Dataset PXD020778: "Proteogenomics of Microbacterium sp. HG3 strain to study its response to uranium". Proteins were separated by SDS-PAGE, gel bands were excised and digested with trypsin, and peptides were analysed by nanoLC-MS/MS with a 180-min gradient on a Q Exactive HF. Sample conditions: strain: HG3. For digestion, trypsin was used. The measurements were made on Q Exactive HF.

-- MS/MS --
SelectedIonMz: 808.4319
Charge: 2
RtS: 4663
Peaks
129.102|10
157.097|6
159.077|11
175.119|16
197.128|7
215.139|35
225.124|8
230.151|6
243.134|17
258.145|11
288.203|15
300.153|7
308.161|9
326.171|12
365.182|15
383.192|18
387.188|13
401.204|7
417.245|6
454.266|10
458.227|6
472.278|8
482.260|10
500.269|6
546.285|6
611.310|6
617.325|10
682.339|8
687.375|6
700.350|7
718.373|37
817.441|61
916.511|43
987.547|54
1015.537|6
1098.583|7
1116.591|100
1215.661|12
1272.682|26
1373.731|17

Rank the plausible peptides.
ELTGVEAVVTAEEIR [99%]

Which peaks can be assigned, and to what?
1116.591  y10
817.441  y7
987.547  y9
916.511  y8
718.373  y6
215.139  a2
1272.682  y12
383.192  b4-H2O
243.134  b2
1373.731  y13
175.119  y1
288.203  y2
387.188  int(TGVE)
1215.661  y11
326.171  b3-H2O
258.145  int(TGV)
159.077  int(TG)
482.260  b5-H2O
129.102  int(GV-CO)
617.325  y5
225.124  b2-H2O
472.278  a5
682.339  b7-H2O
401.204  b4
700.350  b7
1098.583  y10-H2O
300.153  int(VEA)
611.310  b6-H2O
417.245  y3
157.097  int(GV)
500.269  b5
546.285  y4

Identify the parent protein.
MoxR family ATPase (F6W70_05950, A0AAD3X435, Microbacterium maritypicum), residues 204 to 218 (shared; other genes: 2).

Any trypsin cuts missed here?
No missed sites.

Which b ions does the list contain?
b2, b4, b5 and b7.

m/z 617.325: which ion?
The ion observed at m/z 617.325 is y5. It represents the last 5 residues (AEEIR), charge 1+.